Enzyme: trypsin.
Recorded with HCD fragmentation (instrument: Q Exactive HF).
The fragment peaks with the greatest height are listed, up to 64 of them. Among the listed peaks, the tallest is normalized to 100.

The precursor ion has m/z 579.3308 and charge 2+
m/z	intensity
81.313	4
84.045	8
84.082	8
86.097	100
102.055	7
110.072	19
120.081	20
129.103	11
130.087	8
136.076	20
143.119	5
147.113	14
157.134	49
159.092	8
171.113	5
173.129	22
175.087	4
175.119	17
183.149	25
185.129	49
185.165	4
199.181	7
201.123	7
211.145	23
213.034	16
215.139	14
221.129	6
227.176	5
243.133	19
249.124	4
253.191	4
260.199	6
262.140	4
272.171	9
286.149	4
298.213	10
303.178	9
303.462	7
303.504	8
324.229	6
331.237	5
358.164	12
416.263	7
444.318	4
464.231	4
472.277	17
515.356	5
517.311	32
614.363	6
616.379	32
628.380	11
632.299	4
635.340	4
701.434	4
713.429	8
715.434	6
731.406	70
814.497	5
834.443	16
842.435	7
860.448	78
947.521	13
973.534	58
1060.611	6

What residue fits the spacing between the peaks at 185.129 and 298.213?
The spacing of 113.084 matches leucine or isoleucine (L/I), whose residue mass is 113.084.

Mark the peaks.
175.12: y1 +R | 303.18: y2 +Q | 416.26: y3 +I | 517.31: y4 +T | 616.38: y5 +V | 731.41: y6 +D | 860.45: y7 +E | 973.53: y8 +L | 185.13: b2 +AL | 298.21: b3 +L | 286.15: y2-NH3 | 842.44: y7-H2O | 157.13: a2 | 173.13: internal VT-CO | 199.18: internal LL-CO | 201.12: internal VT | 215.14: internal TI | 227.18: internal LL | 243.13: internal LE | 358.16: internal LED | 84.05: imm E-H2O | 86.10: imm L/I | 102.06: imm E

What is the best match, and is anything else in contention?
ALLEDVTIQR (99%)

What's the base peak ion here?
The ion observed at m/z 86.097 is imm L/I. It represents the immonium ion of leucine or isoleucine.

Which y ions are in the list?
y1, y2, y3, y4, y5, y6, y7 and y8.

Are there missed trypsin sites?
None were missed.

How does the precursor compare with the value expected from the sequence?
m/z calculated: 579.3299. Resulting error: +1.6 ppm.